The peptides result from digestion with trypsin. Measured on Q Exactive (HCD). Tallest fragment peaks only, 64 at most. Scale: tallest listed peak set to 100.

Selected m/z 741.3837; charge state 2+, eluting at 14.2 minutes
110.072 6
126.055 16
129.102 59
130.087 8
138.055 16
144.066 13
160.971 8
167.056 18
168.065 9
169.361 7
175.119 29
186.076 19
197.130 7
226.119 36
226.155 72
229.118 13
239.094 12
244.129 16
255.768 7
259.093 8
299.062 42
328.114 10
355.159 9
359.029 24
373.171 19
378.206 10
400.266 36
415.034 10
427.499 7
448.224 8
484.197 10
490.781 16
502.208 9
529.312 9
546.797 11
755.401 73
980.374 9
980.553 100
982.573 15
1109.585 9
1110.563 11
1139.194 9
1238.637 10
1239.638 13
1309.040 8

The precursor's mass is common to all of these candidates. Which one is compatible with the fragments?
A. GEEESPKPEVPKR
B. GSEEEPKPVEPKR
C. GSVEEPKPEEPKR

It is C, GSVEEPKPEEPKR. Ion matches (b and y): 2 for A, 3 for B and 12 for C.

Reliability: 99%
Annotation:
980.553 → y8
755.401 → y6
226.155 → PK internal
400.266 → y3
226.119 → b3-H2O
175.119 → y1
373.171 → b4
490.781 → y8++
244.129 → b3
1239.638 → y10 iso1
229.118 → VE internal
1238.637 → y10
484.197 → b5-H2O
378.206 → y6++
1109.585 → y9
355.159 → b4-H2O
529.312 → y4
502.208 → b5
259.093 → EE internal